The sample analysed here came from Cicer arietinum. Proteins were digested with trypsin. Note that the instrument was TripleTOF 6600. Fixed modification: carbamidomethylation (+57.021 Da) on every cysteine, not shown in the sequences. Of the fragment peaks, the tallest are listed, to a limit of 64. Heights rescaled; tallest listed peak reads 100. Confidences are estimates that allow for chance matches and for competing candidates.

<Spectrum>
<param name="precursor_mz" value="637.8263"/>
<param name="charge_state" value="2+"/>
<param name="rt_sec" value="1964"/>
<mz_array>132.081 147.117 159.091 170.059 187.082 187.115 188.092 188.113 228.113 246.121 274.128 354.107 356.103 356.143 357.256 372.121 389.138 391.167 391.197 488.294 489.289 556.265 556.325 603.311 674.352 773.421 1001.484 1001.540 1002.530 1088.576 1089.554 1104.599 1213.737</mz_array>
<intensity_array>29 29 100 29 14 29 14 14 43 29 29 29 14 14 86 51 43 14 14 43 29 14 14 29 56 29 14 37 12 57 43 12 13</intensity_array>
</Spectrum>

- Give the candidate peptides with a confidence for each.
  WSDLVADMPLK, secure

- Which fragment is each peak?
  357.256 y3
488.294 y4
603.311 y5
674.352 y6
773.421 y7
1001.540 y9
1088.576 y10
389.138 b3
246.121 a2
159.091 immonium W

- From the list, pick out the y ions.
  y3, y4, y5, y6, y7, y9 and y10.

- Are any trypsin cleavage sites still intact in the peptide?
  Missed sites: 0.

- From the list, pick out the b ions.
  b3.